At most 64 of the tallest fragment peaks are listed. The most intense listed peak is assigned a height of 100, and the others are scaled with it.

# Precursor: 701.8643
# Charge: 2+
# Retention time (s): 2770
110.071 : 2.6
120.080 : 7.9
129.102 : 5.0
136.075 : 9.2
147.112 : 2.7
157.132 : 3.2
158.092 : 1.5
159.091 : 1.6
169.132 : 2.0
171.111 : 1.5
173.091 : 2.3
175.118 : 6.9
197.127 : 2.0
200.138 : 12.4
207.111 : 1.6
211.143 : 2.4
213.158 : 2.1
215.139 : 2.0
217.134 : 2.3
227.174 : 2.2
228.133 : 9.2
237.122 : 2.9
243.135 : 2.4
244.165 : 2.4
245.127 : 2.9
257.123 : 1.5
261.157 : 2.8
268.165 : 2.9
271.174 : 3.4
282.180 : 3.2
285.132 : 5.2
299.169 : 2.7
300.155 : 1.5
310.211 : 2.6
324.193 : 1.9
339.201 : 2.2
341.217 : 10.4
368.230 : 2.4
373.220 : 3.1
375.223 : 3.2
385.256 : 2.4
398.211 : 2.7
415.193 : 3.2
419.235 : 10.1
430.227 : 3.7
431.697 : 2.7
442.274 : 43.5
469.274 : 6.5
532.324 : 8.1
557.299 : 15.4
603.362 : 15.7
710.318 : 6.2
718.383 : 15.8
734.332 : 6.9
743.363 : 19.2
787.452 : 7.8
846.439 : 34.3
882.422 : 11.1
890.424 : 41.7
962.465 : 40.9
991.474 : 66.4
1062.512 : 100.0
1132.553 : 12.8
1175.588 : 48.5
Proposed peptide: NLLATFADDGPLR (0.99)
Formula: C62H99N17O20; Monoisotopic mass: 1401.7252 Da; Precursor mass error: -8.0 ppm; Backbone bonds with an ion: 9 of 12; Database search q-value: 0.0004; Protein match: WD40 repeat-containing protein SMU1 (PPAR00522_LOCUS22312, A0A7S0VM30); Measured neutral mass: 1401.714 Da
What each peak is:
120.08 imm(F)
158.09 y1-NH3
173.09 int. AT
175.12 y1
200.14 a2
211.14 int. PL
227.17 int. LL
228.13 b2
268.17 int. GPL
271.17 y2-NH3
324.19 b3-NH3
341.22 b3
368.23 y3-NH3
385.26 y3
442.27 y4
557.30 y5
743.36 y7
890.42 y8
991.47 y9
1062.51 y10
1175.59 y11

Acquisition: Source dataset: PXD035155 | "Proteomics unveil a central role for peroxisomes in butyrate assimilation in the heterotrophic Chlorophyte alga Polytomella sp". The analysed material came from Polytomella sp. SAG 198.80. Recorded for this sample: strain: SAG 198.80; material: cells; medium: HAP medium with acetate (1 gC/L); time: exponential growth phase. For digestion, trypsin was used. MS used: Q Exactive HF.